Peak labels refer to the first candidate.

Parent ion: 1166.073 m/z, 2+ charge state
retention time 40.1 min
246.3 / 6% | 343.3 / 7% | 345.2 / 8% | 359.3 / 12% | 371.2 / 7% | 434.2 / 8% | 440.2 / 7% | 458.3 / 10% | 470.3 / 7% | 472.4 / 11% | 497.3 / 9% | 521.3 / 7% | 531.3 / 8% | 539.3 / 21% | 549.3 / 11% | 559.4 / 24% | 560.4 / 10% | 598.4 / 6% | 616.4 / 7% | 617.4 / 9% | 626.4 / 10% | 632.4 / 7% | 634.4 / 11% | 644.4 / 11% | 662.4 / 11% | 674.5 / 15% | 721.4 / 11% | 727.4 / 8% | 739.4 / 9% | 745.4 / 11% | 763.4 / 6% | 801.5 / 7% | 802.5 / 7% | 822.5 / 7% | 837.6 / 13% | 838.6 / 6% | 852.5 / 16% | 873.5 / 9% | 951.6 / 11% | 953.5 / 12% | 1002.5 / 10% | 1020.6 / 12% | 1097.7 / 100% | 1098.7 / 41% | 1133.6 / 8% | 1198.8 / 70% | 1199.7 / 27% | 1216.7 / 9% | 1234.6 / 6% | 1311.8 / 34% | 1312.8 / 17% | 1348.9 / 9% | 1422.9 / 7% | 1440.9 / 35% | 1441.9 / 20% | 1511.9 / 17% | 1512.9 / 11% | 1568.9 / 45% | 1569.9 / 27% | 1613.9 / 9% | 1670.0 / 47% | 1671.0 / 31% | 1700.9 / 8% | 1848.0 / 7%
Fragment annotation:
246.3: y2
343.3: b4
359.3: y3
440.2: b5-H2O
458.3: b5
472.4: y4
497.3: b6-H2O
559.4: y5
560.4: y5 iso1
634.4: a7
644.4: b7-H2O
662.4: b7
674.5: y6
745.4: b8-H2O
763.4: b8
837.6: y7
838.6: y7 iso1
873.5: b10-H2O
1002.5: b11-H2O
1020.6: b11
1097.7: y9
1098.7: y9 iso1
1133.6: b12
1198.8: y10
1199.7: y10 iso1
1216.7: b13-H2O
1234.6: b13
1311.8: y11
1312.8: y11 iso1
1422.9: y12-H2O
1440.9: y12
1441.9: y12 iso1
1511.9: y13
1512.9: y13 iso1
1568.9: y14
1569.9: y14 iso1
1670.0: y15
1671.0: y15 iso1
Best hit: LDGGN(deam)GFTGAEITPYYDSLLVK
Reliability: firm, 98%
Modifications: deamidation on N5
Molecular formula: C106H159N23O36
Share of listed intensity explained: 76%
Bonds covered: 15 of 21
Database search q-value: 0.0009
Residues the ladder does not order: L1-G4, G6-F7, P14-Y15, V21-K22

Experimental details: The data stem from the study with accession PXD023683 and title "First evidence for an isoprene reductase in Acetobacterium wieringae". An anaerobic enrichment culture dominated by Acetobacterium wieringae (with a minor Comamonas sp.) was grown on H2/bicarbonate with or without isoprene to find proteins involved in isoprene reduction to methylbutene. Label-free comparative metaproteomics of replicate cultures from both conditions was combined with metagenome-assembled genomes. The sample: organism: enrichment culture (Acetobacterium wieringae and Comamonas sp.); material: cells; medium: H2/bicarbonate minimal medium; treatment: no isoprene; time: 10 days. The protease used was trypsin. Instrument: Orbitrap Fusion Lumos (fragmentation by HCD). Fragments were measured at unit resolution, so match them within 0.5 m/z.